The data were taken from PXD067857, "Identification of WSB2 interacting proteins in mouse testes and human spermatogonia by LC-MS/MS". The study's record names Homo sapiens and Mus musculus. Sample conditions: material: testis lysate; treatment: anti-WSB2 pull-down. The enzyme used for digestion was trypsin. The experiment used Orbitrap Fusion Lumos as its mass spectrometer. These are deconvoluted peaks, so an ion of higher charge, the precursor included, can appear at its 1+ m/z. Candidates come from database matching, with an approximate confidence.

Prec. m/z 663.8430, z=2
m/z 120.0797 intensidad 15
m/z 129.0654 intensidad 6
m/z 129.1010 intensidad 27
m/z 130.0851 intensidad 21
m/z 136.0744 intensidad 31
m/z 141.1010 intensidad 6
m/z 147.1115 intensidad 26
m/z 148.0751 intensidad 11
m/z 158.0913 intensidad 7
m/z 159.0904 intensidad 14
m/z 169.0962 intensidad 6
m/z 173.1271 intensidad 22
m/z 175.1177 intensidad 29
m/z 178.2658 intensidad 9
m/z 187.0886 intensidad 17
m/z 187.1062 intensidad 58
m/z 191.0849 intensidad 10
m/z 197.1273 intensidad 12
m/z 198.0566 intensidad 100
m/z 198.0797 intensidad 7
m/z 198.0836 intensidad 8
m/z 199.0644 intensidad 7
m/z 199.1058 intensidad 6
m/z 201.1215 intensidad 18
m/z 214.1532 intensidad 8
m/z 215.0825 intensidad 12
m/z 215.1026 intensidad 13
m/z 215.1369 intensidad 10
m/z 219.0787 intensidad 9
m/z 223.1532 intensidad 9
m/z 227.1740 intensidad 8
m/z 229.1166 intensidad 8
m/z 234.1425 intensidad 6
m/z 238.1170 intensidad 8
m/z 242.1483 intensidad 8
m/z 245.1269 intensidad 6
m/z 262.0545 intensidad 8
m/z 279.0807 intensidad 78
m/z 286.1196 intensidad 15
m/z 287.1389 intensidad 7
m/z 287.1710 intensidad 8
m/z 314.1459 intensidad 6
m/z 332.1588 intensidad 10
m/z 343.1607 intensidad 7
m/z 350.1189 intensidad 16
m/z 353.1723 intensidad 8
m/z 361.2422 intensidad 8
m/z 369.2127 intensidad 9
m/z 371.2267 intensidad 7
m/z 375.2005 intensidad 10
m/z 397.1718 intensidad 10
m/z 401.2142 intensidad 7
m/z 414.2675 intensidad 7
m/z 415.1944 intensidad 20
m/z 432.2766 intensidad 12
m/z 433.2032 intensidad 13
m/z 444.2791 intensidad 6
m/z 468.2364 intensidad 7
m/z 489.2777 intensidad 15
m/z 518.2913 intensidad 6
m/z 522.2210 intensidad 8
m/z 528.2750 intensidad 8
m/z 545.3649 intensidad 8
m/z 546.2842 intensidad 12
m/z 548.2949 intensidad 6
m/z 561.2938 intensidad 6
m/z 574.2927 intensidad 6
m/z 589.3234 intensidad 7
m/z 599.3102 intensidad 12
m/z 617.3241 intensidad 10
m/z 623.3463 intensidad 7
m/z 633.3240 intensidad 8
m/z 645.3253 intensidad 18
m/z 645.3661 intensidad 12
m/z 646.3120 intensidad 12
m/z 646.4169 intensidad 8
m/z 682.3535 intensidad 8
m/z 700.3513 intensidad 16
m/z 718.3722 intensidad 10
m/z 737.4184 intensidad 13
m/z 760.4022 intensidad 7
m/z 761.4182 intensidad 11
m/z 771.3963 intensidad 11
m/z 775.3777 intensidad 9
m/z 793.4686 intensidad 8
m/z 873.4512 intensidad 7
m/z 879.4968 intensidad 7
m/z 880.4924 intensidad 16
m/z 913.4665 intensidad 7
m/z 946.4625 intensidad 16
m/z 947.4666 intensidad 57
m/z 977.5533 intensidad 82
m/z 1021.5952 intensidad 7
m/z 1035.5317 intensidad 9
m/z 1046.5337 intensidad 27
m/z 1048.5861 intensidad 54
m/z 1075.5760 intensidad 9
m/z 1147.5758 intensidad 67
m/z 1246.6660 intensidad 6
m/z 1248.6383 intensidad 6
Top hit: MM(+15.99)APSFTLATIK [85%] / M(+15.99)MAPSFTLATIK [15%]
The site of the modification is ambiguous.
Explained intensity: 32%; From protein: Unconventional myosin-VIIa (Myo7a, P97479); Taxon: Mus musculus; Order not shown by the fragments: M1-M2, T10-I11
Peak identities, taking the likeliest candidate: 120.0797 [immonium F] | 129.1010 [y1-H2O] | 130.0851 [y1-NH3] | 147.1115 [y1] | 215.0825 [b2-CH4SO] | 279.0807 [b2] | 286.1196 [b3-CH4SO] | 314.1459 [internal-PSF-H2O] | 332.1588 [internal-PSF] | 350.1189 [b3] | 361.2422 [y3] | 414.2675 [y4-H2O] | 432.2766 [y4] | 433.2032 [internal-PSFT] | 489.2777 [y9(2+)] | 545.3649 [y5] | 546.2842 [internal-PSFTL] | 589.3234 [y11-H2O(2+)] | 617.3241 [internal-PSFTLA] | 646.4169 [y6] | 793.4686 [y7] | 880.4924 [y8] | 977.5533 [y9] | 1048.5861 [y10]